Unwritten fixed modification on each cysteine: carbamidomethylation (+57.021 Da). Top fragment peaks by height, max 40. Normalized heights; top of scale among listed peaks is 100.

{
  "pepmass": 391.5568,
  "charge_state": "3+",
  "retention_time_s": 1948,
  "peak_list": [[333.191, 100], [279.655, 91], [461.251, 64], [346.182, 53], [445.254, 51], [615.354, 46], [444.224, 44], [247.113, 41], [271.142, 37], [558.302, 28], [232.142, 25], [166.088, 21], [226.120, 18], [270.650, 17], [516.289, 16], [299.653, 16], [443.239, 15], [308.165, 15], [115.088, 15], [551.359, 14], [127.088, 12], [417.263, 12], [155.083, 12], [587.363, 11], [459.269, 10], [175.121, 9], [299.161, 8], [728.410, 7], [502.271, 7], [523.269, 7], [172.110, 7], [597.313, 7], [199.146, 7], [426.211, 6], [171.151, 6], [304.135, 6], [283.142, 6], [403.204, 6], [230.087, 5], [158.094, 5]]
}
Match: VM(+15.99)VVLGPQTGR
Confidence: 99%
Mods: oxidation on M2; Molecular formula: C50H89N15O15S; Theoretical neutral mass: 1171.6383 Da; Error: +8.7 ppm; Precursor neutral mass: 1171.649 Da; Residues the ladder does not order: V1-M2
Fragment annotation: internal-GP-CO = 127.088; internal-GP = 155.083; y1-NH3 = 158.094; internal-VV-CO = 171.151; y1 = 175.121; internal-VV = 199.146; internal-PQ = 226.120; y2 = 232.142; b2 = 247.113; y5-H2O(2+) = 270.650; y5-NH3(2+) = 271.142; y5(2+) = 279.655; internal-GPQ = 283.142; y6-H2O(2+) = 299.161; y6-NH3(2+) = 299.653; y6(2+) = 308.165; y3 = 333.191; b3 = 346.182; y4-H2O = 443.239; y4-NH3 = 444.224; b4 = 445.254; internal-M(+15.99)VVL = 459.269; y4 = 461.251; b6-CH4SO = 551.359; y5 = 558.302; a6 = 587.363; y6-H2O = 597.313; b6 = 615.354; y7 = 728.410

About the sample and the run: Organism: Homo sapiens. For digestion, trypsin was used. Dissociation method: HCD.